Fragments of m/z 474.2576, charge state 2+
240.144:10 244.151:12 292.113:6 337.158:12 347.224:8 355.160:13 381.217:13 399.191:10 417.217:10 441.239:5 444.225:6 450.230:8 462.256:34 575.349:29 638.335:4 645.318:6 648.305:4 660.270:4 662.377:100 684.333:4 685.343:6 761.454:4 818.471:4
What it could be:
  EGVSLDTVK (prob. 99%)
Molecular formula: C40H70N10O16; Error: +3.7 ppm; Explained intensity: 67%; From protein: Ribosome-recycling factor, mitochondrial (mrrf.L, A0A1L8F6I6); Residues: 214-222; Taxon: Xenopus laevis; Observed mass: 946.501 Da
Assigned peaks:
240.144 10 ?
244.151 12 ?
292.113 6 ?
337.158 12 ?
347.224 8 y3
355.160 13 b4-H2O
381.217 13 y7++
399.191 10 ?
417.217 10 ?
441.239 5 ?
444.225 6 ?
450.230 8 ?
462.256 34 y4
575.349 29 y5
638.335 4 ?
645.318 6 ?
648.305 4 ?
660.270 4 ?
662.377 100 y6
684.333 4 b7-H2O
685.343 6 ?
761.454 4 y7
818.471 4 y8

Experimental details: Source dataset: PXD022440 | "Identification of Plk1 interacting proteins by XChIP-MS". The sample derives from Xenopus laevis. Peptides were produced with trypsin as the protease. Instrument | TripleTOF 4600.